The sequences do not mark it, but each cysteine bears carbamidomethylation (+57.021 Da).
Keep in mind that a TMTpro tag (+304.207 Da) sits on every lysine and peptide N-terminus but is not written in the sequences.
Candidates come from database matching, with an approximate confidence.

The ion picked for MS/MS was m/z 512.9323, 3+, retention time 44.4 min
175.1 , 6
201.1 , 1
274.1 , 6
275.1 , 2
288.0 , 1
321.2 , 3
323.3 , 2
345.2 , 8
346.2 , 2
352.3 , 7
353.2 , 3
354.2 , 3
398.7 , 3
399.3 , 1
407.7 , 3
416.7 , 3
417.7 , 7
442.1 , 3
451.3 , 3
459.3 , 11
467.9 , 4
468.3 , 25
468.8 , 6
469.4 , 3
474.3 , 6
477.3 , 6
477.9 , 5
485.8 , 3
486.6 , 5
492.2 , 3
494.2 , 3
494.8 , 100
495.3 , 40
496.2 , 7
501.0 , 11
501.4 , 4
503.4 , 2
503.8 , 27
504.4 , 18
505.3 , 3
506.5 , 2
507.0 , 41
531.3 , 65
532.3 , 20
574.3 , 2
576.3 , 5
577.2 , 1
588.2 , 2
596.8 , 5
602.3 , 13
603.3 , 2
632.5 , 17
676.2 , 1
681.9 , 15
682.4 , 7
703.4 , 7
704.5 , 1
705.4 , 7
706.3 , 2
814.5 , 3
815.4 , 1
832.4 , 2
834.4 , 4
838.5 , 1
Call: AEAEETAGEAVR (0.99)
Elemental formula: C57[13C]7H106N16[15N]2O25 | Calculated mass: 1535.7752 Da | Explained intensity: 67% | Backbone bonds with an ion: 9 of 11 | Source protein: Uncharacterized protein (KY5_1143c, A0A291Q353) | Location: 876-887 | Order not fixed by the main ion series: A1-A3
Interpreted peaks: 175.1 -> y1 | 274.1 -> y2 | 345.2 -> y3 | 352.3 -> y7++ | 416.7 -> y8++ | 459.3 -> b6-H2O++ | 468.3 -> b6++ | 474.3 -> y4 | 477.3 -> a2 | 494.8 -> b7-H2O++ | 503.8 -> b7++ | 507.0 -> precursor-H2O+++ | 531.3 -> y5 | 576.3 -> b3 | 577.2 -> b3 13C | 596.8 -> b9++ | 602.3 -> y6 | 603.3 -> y6 13C | 632.5 -> b10++ | 681.9 -> b11++ | 703.4 -> y7 | 704.5 -> y7 13C | 705.4 -> b4 | 706.3 -> b4 13C | 832.4 -> y8 | 834.4 -> b5

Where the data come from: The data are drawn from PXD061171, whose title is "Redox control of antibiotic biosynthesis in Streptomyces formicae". The sample analysed here came from Streptomyces formicae. The sample was digested using trypsin. Fragment spectra were generated by CID and measured on Orbitrap Eclipse. Fragment masses are of low resolution, good to about 0.5 m/z.